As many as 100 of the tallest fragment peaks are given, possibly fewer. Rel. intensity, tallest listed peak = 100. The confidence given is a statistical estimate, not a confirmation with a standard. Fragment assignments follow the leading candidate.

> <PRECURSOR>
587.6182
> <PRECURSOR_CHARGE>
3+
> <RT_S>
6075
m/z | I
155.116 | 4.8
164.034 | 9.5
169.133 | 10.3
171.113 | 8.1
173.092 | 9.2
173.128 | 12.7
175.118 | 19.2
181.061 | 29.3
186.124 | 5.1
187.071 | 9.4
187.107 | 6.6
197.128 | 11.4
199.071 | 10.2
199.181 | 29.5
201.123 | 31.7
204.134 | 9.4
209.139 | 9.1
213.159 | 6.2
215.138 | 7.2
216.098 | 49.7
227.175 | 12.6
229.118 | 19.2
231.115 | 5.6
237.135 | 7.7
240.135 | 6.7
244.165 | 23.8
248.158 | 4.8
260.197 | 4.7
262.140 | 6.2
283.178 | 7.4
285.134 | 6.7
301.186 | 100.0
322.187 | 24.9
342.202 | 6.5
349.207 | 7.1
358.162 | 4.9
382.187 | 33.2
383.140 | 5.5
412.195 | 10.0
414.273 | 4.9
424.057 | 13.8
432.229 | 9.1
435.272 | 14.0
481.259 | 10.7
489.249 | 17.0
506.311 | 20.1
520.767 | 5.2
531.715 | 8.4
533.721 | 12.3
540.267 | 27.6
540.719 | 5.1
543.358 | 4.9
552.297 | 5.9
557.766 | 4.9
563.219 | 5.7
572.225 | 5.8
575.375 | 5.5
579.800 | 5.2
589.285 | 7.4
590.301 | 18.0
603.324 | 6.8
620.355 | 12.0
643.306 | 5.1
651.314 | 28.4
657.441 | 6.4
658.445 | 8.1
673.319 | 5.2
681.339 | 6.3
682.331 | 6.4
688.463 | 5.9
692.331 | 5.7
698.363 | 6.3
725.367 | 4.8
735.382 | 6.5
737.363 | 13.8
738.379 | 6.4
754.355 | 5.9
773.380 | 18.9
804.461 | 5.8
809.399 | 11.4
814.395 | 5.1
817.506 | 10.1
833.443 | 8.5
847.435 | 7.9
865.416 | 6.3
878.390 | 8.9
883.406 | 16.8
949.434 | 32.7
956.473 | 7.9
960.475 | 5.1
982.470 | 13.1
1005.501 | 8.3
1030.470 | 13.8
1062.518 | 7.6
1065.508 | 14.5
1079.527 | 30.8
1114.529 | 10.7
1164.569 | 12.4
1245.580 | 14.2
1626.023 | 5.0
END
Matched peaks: y2 at 204.134, y3 at 301.186, y4 at 432.229, y5 at 489.249, y6 at 590.301, y7 at 737.363, y8 at 865.416, y10 at 1065.508, y11 at 1164.569, y12²⁺ at 651.314, y14²⁺ at 773.380, b2 at 216.098, y2-H2O at 186.124, y2-NH3 at 187.107, y3-H2O at 283.178, b2-NH3 at 199.071, int(PFH) at 382.187, int(PFHV) at 481.259, int(PFHVAE) at 681.339
Putative peptide: SQPFHVAEQFTGMPGK
How sure: 99%
Formula: C79H117N21O23S | Monoisotopic mass: 1759.8352 Da | Backbone bonds with an ion: 11 of 15 | Protein match: ATP synthase subunit beta (atpD, O67828) | Measured neutral mass: 1759.833 Da | Residues the ladder does not order: S1-Q2, P3-F4, A7-E8, G15-K16

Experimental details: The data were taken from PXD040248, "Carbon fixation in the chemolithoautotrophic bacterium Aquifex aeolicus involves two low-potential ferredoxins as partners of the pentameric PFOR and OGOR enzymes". The material is from Aquifex aeolicus. Recorded for this sample: strain: VF5; material: cells; medium: SME mineral medium with thiosulfate under H2/CO2; time: late exponential phase; extract: total protein extract (5% SDS), S-Trap digestion. Digestion of the proteins employed trypsin. MS/MS on Q Exactive, fragmentation by HCD.